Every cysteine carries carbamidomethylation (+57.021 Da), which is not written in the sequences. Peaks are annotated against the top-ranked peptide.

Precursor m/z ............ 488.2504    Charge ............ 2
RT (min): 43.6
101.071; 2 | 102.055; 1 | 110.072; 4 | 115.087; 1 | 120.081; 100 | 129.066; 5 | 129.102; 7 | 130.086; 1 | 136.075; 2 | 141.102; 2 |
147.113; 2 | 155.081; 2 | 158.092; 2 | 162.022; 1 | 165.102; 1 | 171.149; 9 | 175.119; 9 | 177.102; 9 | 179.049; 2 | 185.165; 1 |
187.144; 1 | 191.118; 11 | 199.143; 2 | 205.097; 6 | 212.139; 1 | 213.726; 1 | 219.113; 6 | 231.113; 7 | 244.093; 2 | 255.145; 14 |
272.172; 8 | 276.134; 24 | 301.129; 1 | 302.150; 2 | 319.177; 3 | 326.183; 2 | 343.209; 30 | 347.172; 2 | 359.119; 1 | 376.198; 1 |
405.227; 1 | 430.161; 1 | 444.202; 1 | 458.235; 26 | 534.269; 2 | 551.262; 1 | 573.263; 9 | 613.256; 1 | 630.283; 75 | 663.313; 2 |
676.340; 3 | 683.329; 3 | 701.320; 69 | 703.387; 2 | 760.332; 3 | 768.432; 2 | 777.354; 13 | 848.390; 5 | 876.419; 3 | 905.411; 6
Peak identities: y1 +R 175.119 | y3 +MV 405.227 | y4 +E 534.269 | y5 +E 663.313 | y6 +N 777.354 | y7 +V 876.419 | b2 +VV 199.143 | y1-NH3 158.092 | y6-NH3 760.332 | a2 171.149 | Imm-E 102.055
Peptide matches:
#1 VVNEEMVR	strong, 90%
Modifications: none; Formula: C40H70N12O14S; Calculated mass: 974.4855 Da; Error: +0.7 ppm; Explained intensity: 9%; Backbone bonds with an ion: 6 of 7; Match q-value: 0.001; From protein: small monomeric GTPase (DPMN_106531, A0A9D4K550); Position in protein: 149-156

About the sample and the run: The sample derives from Dreissena rostriformis bugensis. Sample conditions: material: digestive gland. Digestion protease: trypsin. Instrument used: Q Exactive HF-X.